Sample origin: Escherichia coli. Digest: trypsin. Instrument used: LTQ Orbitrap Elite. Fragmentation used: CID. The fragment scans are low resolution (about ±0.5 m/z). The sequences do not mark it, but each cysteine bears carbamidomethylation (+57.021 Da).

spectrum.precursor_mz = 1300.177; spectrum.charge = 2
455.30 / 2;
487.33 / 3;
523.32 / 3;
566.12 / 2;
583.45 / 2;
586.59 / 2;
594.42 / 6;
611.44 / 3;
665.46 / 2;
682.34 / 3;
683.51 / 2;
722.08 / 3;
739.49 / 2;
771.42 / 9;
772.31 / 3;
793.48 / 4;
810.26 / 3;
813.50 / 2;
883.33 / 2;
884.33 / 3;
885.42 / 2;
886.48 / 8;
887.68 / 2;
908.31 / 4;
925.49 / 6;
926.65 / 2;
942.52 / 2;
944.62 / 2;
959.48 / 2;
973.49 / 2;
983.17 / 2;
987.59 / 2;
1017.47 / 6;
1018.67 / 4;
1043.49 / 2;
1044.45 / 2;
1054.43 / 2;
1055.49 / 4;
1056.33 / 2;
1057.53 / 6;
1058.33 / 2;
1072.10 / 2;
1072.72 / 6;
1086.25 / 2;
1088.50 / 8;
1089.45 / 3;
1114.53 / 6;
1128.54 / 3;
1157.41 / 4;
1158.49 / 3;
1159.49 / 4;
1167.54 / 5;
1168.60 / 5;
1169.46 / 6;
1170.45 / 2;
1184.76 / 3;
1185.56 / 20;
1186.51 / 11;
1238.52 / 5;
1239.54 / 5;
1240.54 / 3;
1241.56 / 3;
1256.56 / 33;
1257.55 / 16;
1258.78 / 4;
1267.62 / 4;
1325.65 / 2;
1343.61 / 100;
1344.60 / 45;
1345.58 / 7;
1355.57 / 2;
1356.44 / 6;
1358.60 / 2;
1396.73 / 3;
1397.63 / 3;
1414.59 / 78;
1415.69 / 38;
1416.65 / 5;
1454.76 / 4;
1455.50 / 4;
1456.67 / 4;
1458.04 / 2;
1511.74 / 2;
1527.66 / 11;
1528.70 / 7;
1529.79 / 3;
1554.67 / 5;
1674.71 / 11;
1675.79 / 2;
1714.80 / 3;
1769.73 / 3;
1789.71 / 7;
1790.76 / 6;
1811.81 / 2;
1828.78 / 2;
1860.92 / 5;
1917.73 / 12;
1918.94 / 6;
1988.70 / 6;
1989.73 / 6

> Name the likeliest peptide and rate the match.
QAVVAAAAGADFIAPSAAMDGQVQAIR, very strong, 99%

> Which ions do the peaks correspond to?
487.33 y4+; 523.32 b6-NH3+; 594.42 b7-NH3+; 611.44 b7+; 682.34 b8+; 683.51 b8+ isotope; 771.42 y7+; 772.31 y7+ isotope; 793.48 b10-NH3+; 810.26 b10+; 886.48 y8+; 887.68 y8+ isotope; 908.31 b11-NH3+; 925.49 b11+; 926.65 b11+ isotope; 1017.47 y9+; 1044.45 a12+; 1054.43 b12-H2O+; 1055.49 b12-NH3+; 1056.33 b12-NH3+ isotope; 1088.50 y10+; 1089.45 y10+ isotope; 1159.49 y11+; 1167.54 b13-H2O+; 1185.56 b13+; 1186.51 b13+ isotope; 1238.52 b14-H2O+; 1239.54 b14-NH3+; 1240.54 b14-NH3+ isotope; 1256.56 b14+; 1257.55 b14+ isotope; 1343.61 y13+; 1344.60 y13+ isotope; 1396.73 y14-H2O+; 1397.63 y14-NH3+; 1414.59 y14+; 1415.69 y14+ isotope; 1511.74 b17+; 1527.66 y15+; 1528.70 y15+ isotope; 1674.71 y16+; 1675.79 y16+ isotope; 1789.71 y17+; 1790.76 y17+ isotope; 1811.81 b20-NH3+; 1828.78 b20+; 1860.92 y18+; 1917.73 y19+

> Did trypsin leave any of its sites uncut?
No site was missed.